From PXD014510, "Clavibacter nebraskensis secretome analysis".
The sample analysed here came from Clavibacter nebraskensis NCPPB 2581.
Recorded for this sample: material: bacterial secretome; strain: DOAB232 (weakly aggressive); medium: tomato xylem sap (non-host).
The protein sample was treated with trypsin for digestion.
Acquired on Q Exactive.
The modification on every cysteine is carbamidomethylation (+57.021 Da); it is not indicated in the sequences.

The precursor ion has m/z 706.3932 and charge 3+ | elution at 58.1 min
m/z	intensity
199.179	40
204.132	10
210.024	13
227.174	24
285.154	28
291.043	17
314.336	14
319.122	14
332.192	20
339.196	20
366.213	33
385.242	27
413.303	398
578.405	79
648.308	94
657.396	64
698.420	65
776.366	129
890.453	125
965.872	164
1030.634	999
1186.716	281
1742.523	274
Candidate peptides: {"IISAITVSTLGTALAGGCVGAGK": "90%"}
PTMs: only the fixed ones | Chemical formula: C91H161N25O30S | Precursor error: +0.7 ppm | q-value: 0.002 | From protein: Uncharacterized protein (CMN_00358, A0AAI8ZG65) | Measured neutral mass: 2116.158 Da | Order not shown by the fragments: S3-A4, I5-L14, A15-G16, G17-V19, G20-A21, G22-K23
Assignments: 776.366 y9 | 648.308 y7 | 199.179 a2 | 385.242 b4 | 227.174 b2 | 332.192 y4 | 204.132 y2